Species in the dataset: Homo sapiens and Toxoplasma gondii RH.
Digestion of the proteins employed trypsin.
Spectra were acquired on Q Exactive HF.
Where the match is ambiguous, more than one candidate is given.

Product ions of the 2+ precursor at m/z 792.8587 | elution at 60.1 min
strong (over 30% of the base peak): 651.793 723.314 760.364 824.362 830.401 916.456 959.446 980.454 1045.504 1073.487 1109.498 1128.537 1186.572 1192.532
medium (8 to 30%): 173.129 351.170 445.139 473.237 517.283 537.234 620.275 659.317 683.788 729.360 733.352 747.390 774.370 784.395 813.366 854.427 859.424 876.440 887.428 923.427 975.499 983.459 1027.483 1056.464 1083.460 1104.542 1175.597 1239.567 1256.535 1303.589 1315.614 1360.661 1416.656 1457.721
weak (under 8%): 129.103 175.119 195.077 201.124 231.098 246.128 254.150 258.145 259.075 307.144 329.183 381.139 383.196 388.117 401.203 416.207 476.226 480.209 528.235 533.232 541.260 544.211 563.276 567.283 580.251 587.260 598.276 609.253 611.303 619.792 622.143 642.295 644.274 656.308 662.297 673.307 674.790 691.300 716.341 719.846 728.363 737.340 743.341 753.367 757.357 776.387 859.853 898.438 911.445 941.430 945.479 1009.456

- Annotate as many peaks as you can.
  351.170 -> y3 +GM[+15.9949]K, 480.209 -> y4 +E, 537.234 -> y5 +G, 723.314 -> y6 +W, 824.362 -> y7 +T, 923.427 -> y8 +V, 980.454 -> y9 +G, 1109.498 -> y10 +E, 1256.535 -> y11 +M[+15.9949], 201.124 -> b2 +SI, 329.183 -> b3 +Q, 129.103 -> y1-H2O, 473.237 -> y5-CH4SO, 659.317 -> y6-CH4SO, 760.364 -> y7-CH4SO, 916.456 -> y9-CH4SO, 1192.532 -> y11-CH4SO, 683.788 -> y12-H2O²⁺, 541.260 -> b5-CH4SO, 644.274 -> b6-H2O, 743.341 -> b7-H2O, 173.129 -> a2, 258.145 -> internal GVT

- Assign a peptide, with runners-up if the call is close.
  SIQM[+15.9949]EGVTWGEGM[+15.9949]K
Reliability: confident

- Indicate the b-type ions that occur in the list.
  b2 and b3.

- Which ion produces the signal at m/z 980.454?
  Ion: y9. m/z: 980.454. Corresponds to the last 9 residues (GVTWGEGMK), charge 1+.

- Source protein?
  EF-1 guanine nucleotide exchange domain-containing protein (BN1205_070700, B9PQK6, Toxoplasma gondii), residues 99 to 112.